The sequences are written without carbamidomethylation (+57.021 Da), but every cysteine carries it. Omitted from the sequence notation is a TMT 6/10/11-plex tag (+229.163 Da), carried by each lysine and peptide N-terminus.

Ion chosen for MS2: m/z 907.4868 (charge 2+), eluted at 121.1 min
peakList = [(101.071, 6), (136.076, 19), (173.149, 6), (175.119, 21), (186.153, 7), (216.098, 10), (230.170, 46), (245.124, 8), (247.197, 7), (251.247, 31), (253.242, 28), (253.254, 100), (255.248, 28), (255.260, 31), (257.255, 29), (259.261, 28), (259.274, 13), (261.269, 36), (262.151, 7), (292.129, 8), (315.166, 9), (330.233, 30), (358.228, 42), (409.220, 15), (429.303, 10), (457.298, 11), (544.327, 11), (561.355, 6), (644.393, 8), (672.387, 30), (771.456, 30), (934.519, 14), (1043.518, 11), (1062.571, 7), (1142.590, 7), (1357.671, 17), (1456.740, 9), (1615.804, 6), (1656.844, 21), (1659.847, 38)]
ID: QVSQVYQTIEFSR
ID confidence: 99%
Modified residues: only the fixed ones; Chemical formula: C78[13C]4H129N20[15N]O25; Theoretical neutral mass: 1812.9573 Da; Precursor error: +1.0 ppm; Matched intensity: 46%; Source protein: Eukaryotic translation initiation factor 3 subunit A (MGAL_10B047468, A0A8B6EYI6); Position in protein: 438-450; Taxon: Mytilus galloprovincialis; Precursor neutral mass: 1812.959 Da; Order not shown by the fragments: T8-E10
Peak labels: y1 = 175.119, y2 = 262.151, y3 = 409.220, y8 = 1043.518, y9 = 1142.590, y11 = 1357.671, y12 = 1456.740, b1 = 358.228, b2 = 457.298, b3 = 544.327, b4 = 672.387, b5 = 771.456, b6 = 934.519, b7 = 1062.571, y2-NH3 = 245.124, a1 = 330.233, a2 = 429.303, a4 = 644.393, int. VSQ = 315.166, imm Q = 101.071, imm Y = 136.076, tag ion = 230.170

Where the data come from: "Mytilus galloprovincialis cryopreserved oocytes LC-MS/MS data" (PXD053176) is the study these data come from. The sample was obtained from Mytilus galloprovincialis. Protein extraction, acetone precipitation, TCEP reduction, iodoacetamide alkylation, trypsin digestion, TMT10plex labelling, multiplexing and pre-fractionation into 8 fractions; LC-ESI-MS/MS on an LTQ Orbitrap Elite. Conditions of this sample: material: oocytes; multiplexed conditions: seawater control, DMSO 1.5 M, ethylene glycol 1.5 M, each cryoprotectant with flash freezing or monitored slow freezing; fraction: 4. Proteins were proteolysed with trypsin. Which instrument? LTQ Orbitrap Elite.